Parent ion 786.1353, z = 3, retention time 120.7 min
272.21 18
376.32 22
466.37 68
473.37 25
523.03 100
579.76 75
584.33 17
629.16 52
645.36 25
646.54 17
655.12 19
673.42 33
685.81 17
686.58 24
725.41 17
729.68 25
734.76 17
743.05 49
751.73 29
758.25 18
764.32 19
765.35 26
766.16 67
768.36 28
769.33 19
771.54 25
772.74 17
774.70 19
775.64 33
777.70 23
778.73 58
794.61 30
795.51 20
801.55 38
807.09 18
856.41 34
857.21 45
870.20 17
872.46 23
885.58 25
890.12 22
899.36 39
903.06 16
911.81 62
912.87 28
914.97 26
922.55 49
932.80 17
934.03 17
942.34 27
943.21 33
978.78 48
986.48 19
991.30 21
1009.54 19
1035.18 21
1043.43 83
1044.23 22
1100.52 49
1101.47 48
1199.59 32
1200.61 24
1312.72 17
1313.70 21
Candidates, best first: {"(tmt)-ALGLPLHLLVNNAGVMLEPR": "99%"}
Molecular formula: C104[13C]4H183N28[15N]O27S | Calculated mass: 2355.3663 Da | Error: +7.5 ppm | Bond coverage: 13 of 19 | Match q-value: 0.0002 | Organism: Mus musculus | Measured neutral mass: 2355.384 Da | Order not fixed by the main ion series: A1-L4, P5-L6, M16-L17, P19-R20
Fragment ions: y2 (272.21), y5 (645.36), y7 (801.55), y8 (872.46), y9 (986.48), y10 (1100.52), y11 (1199.59), y12 (1312.72), b4 (584.33), b6 (794.61), b7 2+ (466.37), b8 2+ (523.03), b9 2+ (579.76), b10 2+ (629.16), b12 2+ (743.05), b13 2+ (778.73), b14 2+ (807.09), b15 2+ (856.41), b17 2+ (978.78), b18 2+ (1043.43), b6 iso1 (795.51), y11 iso1 (1200.61)

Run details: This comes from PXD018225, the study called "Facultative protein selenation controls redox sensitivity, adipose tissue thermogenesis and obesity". Sample source (organism): Mus musculus. The proteins underwent trypsin digestion. Fragmentation: CID; instrument: LTQ Orbitrap Velos. Fragment tolerance: 0.5 m/z.